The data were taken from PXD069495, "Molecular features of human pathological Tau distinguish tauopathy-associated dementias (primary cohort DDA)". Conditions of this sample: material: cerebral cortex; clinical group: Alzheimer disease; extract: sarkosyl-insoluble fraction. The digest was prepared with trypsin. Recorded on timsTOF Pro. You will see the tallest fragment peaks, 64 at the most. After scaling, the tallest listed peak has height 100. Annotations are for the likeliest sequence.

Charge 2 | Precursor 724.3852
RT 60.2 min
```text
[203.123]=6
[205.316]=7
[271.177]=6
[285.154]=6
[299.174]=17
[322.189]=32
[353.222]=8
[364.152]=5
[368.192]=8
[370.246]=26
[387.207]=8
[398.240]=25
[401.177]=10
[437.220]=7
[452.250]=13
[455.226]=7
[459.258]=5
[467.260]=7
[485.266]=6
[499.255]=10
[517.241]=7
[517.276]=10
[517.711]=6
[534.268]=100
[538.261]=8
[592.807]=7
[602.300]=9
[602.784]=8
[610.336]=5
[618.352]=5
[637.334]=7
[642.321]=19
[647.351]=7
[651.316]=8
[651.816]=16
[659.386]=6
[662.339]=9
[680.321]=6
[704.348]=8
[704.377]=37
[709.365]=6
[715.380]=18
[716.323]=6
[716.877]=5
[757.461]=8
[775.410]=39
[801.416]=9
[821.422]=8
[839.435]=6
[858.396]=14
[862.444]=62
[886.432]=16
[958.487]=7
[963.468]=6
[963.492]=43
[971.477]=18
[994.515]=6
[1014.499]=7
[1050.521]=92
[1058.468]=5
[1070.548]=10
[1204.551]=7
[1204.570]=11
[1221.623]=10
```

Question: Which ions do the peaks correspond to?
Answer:
mz,ion
285.15,b4
299.17,internal-GAGI
322.19,y2
370.25,a5
398.24,b5
437.22,y3
467.26,b6-H2O
485.27,b6
517.24,y4-NH3
534.27,y4
602.30,y12-NH3^2
637.33,y13-H2O^2
647.35,y5
704.38,y6
715.38,p-H2O^2
775.41,y7
801.42,b10
862.44,y8
963.49,y9
1050.52,y10

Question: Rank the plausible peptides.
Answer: VGAGISTSAGIPDFR - secure